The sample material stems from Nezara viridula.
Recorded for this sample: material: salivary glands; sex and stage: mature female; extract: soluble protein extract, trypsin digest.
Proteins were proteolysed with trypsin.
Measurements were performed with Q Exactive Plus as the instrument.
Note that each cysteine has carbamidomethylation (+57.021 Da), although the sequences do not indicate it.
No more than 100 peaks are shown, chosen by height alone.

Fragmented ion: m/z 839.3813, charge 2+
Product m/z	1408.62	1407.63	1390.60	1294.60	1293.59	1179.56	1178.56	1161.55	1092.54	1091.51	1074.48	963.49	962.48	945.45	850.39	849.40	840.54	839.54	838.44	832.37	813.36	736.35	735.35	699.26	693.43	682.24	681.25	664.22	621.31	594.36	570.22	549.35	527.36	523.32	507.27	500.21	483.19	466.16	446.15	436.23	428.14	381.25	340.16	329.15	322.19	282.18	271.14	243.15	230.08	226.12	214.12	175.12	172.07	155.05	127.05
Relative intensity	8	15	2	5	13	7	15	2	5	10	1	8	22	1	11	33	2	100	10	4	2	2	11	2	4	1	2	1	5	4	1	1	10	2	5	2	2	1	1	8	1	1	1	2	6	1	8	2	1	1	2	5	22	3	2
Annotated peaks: b2-NH3 (155.05), b2 (172.07), y1 (175.12), int NV (214.12), int ND (230.08), a3 (243.15), b3 (271.14), y2 (322.19), int VND (329.15), y3 (436.23), int NDSE (446.15), b5-NH3 (483.19), b5 (500.21), y4 (507.27), b6-NH3 (570.22), y5 (621.31), b7-NH3 (699.26), y6 (735.35), y6 M+1 (736.35), y7-NH3 (832.37), y7 (849.40), y8-NH3 (945.45), y8 (962.48), y10 (1178.56), y10 M+1 (1179.56), y11 (1293.59), y11 M+1 (1294.60), y12-NH3 (1390.60), y12 (1407.63), y12 M+1 (1408.62)
Interpretation: GNVNDSEINNNANFR - confident, 99%
Chemical formula: C67H104N24O27; Calculated monoisotopic mass: 1676.7503 Da; Precursor mass error: -1.3 ppm; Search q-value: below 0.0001